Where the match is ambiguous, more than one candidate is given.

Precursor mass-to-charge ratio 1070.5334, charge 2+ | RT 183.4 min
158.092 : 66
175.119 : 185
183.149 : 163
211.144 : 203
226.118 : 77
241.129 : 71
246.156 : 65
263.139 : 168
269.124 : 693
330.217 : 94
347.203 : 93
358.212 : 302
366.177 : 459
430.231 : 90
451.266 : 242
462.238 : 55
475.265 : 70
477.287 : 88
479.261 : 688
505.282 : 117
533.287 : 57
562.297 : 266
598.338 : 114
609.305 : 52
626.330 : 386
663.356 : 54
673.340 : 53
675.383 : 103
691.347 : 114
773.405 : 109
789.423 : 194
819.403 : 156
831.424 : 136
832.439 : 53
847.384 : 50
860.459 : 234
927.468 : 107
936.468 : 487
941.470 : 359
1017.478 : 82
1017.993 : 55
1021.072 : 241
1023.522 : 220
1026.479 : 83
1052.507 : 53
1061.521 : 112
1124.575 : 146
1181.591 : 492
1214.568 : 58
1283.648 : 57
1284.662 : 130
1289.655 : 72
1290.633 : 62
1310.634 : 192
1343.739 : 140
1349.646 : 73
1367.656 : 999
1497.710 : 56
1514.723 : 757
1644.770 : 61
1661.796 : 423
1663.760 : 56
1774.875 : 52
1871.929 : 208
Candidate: (+26)-GGQPLFFGEGTYANLSQTAR (highly likely)
PTMs: an acetaldehyde adduct on the N-terminus | Precursor mass error: +6.4 ppm | Share of listed intensity explained: 80% | Bonds covered: 17 of 19 | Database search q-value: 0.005
Marked peaks:
* 158.09 = y1-NH3
* 175.12 = y1
* 183.15 = int(PL-CO)
* 211.14 = int(PL)
* 226.12 = int(QP)
* 241.13 = a3
* 246.16 = y2
* 269.12 = b3
* 347.20 = y3
* 358.21 = int(PLF)
* 366.18 = b4
* 430.23 = int(LSQT)
* 451.27 = a5
* 462.24 = b5-NH3
* 475.27 = y4
* 479.26 = b5
* 505.28 = int(PLFF)
* 562.30 = y5
* 598.34 = a6
* 609.31 = b6-NH3
* 626.33 = b6
* 675.38 = y6
* 691.35 = int(PLFFGE)
* 773.41 = b7
* 789.42 = y7
* 860.46 = y8
* 927.47 = y17-H2O++
* 936.47 = y17++
* 1023.52 = y9
* 1061.52 = precursor-H2O++
* 1124.58 = y10
* 1181.59 = y11
* 1310.63 = y12
* 1349.65 = y13-H2O
* 1367.66 = y13
* 1497.71 = y14-NH3
* 1514.72 = y14
* 1644.77 = y15-NH3
* 1661.80 = y15
* 1774.88 = y16
* 1871.93 = y17

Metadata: Proteins were digested with trypsin. Run on Q Exactive, fragmented with HCD.